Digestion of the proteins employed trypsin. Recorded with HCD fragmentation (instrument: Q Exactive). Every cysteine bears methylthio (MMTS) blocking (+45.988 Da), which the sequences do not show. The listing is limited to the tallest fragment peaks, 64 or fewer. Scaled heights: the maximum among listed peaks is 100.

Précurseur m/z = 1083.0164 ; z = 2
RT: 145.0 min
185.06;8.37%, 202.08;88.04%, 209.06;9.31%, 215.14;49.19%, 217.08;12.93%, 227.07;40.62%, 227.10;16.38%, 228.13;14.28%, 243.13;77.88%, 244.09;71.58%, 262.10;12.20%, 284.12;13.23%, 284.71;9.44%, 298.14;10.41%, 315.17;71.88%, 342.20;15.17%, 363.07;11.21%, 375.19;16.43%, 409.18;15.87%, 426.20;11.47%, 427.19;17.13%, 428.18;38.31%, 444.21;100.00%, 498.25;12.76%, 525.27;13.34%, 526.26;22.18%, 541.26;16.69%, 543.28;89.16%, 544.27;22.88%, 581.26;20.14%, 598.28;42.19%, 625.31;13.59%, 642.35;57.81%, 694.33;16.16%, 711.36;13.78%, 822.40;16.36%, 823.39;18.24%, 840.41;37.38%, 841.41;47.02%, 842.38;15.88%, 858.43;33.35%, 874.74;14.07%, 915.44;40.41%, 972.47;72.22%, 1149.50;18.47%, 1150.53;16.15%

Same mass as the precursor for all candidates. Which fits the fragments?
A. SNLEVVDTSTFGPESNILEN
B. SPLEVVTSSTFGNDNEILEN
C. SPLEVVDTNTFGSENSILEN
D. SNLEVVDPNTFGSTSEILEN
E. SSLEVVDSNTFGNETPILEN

Candidate A.

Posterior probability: 0.99
Fragment assignments:
mz,ion
262.10,y2
375.19,y3
915.44,y8
972.47,y9
202.08,b2
315.17,b3
444.21,b4
543.28,b5
642.35,b6
858.43,b8
244.09,y2-18
185.06,b2-17
298.14,b3-17
426.20,b4-18
427.19,b4-17
525.27,b5-18
526.26,b5-17
625.31,b6-17
840.41,b8-18
215.14,int. LE-28
217.08,int. DT
227.10,int. PE
228.13,int. NL
243.13,int. LE
284.12,int. GPE
342.20,int. LEV
428.18,int. PESN
541.26,int. PESNI